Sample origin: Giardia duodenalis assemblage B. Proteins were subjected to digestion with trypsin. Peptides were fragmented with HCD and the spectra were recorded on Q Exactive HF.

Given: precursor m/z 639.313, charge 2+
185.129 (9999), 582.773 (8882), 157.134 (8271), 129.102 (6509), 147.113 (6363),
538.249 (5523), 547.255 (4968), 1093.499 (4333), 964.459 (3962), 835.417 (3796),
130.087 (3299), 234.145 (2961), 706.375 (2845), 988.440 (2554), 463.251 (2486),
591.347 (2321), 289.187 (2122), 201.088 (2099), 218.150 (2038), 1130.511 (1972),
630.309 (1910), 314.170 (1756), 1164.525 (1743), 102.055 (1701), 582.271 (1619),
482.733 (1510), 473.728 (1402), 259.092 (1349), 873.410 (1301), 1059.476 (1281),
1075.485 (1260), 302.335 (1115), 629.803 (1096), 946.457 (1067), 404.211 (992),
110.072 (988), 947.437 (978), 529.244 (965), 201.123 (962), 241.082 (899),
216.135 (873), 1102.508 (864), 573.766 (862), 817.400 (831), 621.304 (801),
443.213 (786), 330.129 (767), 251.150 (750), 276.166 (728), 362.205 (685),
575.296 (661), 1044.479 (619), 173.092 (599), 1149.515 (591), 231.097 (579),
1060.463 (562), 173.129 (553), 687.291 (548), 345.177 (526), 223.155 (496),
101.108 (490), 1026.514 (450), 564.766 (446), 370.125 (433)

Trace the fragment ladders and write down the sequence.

The 2+ precursor ion, m/z 639.313, has neutral mass 1276.611 Da.

Start at 19.018 (water plus a proton) and follow the y series from the C-terminus:
y1 147.113: +128.095 = K
y2 234.145: +87.032 = S
y3 362.205: +128.060 = Q
y4 463.251: +101.046 = T
y5 591.347: +128.096 = K
y6 706.375: +115.028 = D
y7 835.417: +129.042 = E
y8 964.459: +129.042 = E
y9 1093.499: +129.040 = E
MH+ exceeds the last y ion by 184.12, corresponding to possibly A + L/I (order not shown)

From a start of one proton (1.007), the b ions read from the N-terminal end:
b2 185.129: +184.122 = possibly A + L/I (order not shown)
b3 314.170: +129.041 = E
b4 443.213: +129.043 = E
b6 687.291: +244.078 = possibly D + E, or M(+15.99) + P (order not shown)
b(n) 1044.479: +357.188 = an unresolved gap
From: last b ion; to: whole peptide (MH+ - H2O); difference: 215.13 = possibly K + S (order not shown)

Reading, N- to C-terminus: [184.122]EEEDKTQSK (unresolved stretches are given as masses).

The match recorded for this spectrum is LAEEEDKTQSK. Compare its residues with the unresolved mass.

184.122 Da is LA, whose residues add up to 184.121.
Its calculated mass is 1276.615 Da, and the precursor gives 1276.611.

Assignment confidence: confident
Peak annotations: y1 at 147.113; y2 at 234.145; y3 at 362.205; y4 at 463.251; y5 at 591.347; y6 at 706.375; y7 at 835.417; y8 at 964.459; y8^2 at 482.733; y9 at 1093.499; y9^2 at 547.255; y10^2 at 582.773; b2 at 185.129; b3 at 314.170; b4 at 443.213; b6 at 687.291; b9 at 1044.479; y1-H2O at 129.102; y1-NH3 at 130.087; y2-H2O at 216.135; y3-NH3 at 345.177; y7-H2O at 817.400; y8-H2O at 946.457; y8-NH3 at 947.437; y8-H2O^2 at 473.728; y9-H2O at 1075.485; y9-H2O^2 at 538.249; y10-H2O^2 at 573.766; a2 at 157.134; precursor-H2O^2 at 630.309; internal AE-CO at 173.092; internal AE at 201.088; internal EE-CO at 231.097; internal EE-H2O at 241.082; internal EE at 259.092; internal AEE at 330.129; K immonium at 101.108; E immonium at 102.055